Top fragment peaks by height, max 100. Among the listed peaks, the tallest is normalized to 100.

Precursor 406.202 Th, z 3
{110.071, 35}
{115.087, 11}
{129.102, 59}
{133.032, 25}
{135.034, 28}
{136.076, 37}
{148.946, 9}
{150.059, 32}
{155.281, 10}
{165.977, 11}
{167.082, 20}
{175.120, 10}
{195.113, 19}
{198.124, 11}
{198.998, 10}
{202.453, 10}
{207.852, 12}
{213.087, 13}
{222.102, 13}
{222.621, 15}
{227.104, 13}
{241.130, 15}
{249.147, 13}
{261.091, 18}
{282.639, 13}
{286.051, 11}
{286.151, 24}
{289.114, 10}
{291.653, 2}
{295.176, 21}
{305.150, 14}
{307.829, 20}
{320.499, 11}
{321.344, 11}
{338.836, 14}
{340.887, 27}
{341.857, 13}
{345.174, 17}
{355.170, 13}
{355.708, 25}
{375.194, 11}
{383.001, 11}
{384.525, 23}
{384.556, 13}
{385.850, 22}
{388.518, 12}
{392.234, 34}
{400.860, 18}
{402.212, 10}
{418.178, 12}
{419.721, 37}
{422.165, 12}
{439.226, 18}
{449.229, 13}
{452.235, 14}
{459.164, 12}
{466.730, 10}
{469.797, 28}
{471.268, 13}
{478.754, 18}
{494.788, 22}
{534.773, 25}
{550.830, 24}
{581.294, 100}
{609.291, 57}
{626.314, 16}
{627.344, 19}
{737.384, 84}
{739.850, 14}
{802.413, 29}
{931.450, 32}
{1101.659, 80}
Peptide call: REWHKTTQM - firm
Mods: none
Formula: C52H81N17O15S
Calculated mass: 1215.5819 Da
Explained intensity: 28%
Backbone bonds with an ion: 5 of 8
Organism: Homo sapiens
Observed mass: 1215.584 Da
Stretches of unproven order: R1-E2, W3-H4, T7-Q8
Peak identities:
y1 150.059
y7 931.450
b2 286.151
b4 609.291
b4^2 305.150
b5 737.384
b6^2 419.721
y2-17 261.091
a4 581.294
Imm-H 110.071

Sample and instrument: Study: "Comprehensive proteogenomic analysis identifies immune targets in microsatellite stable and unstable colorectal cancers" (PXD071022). The sample was prepared from Homo sapiens. The peptides were measured without protease digestion. Source instrument: Orbitrap Ascend.